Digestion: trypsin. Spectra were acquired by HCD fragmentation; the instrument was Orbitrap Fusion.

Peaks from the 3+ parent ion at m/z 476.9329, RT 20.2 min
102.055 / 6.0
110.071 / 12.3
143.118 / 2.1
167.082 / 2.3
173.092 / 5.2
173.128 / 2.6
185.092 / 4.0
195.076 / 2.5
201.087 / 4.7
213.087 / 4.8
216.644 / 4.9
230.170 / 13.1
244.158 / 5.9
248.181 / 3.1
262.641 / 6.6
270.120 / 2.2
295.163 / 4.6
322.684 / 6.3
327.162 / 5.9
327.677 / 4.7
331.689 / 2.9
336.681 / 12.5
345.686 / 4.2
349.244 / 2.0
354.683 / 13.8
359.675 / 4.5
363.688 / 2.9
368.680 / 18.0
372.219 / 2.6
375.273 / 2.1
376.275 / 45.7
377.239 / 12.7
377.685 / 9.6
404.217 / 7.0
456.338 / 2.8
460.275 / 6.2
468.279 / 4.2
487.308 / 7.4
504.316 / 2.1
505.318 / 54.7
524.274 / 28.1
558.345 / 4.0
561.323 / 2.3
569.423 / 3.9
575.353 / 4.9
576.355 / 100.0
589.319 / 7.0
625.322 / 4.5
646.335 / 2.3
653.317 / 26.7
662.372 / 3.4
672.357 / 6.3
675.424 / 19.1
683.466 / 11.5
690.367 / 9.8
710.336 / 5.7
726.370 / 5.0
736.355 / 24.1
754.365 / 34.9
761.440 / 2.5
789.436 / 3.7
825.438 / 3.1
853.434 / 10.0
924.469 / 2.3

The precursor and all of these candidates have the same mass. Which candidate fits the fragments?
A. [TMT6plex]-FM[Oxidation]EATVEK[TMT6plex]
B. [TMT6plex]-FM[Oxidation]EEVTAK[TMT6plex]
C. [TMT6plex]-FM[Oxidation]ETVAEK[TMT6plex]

The answer is [TMT6plex]-FM[Oxidation]ETVAEK[TMT6plex], option C. Count of matched b and y ions: 6 for A, 4 for B and 10 for C.

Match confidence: confident, 99%
Fragment annotation:
* 376.275 = y(1)
* 505.318 = y(2)
* 576.355 = y(3)
* 675.424 = y(4)
* 377.239 = b(1)
* 524.274 = b(2)
* 653.317 = b(3)
* 754.365 = b(4)
* 853.434 = b(5)
* 924.469 = b(6)
* 487.308 = y(2)-H2O
* 244.158 = y(2)-H2O 2+
* 558.345 = y(3)-H2O
* 460.275 = b(2)-CH4SO
* 589.319 = b(3)-CH4SO
* 690.367 = b(4)-CH4SO
* 736.355 = b(4)-H2O
* 789.436 = b(5)-CH4SO
* 349.244 = a(1)
* 625.322 = a(3)
* 726.370 = a(4)
* 825.438 = a(5)
* 173.092 = AE-CO internal
* 201.087 = AE internal
* 102.055 = immonium E
* 230.170 = whole tag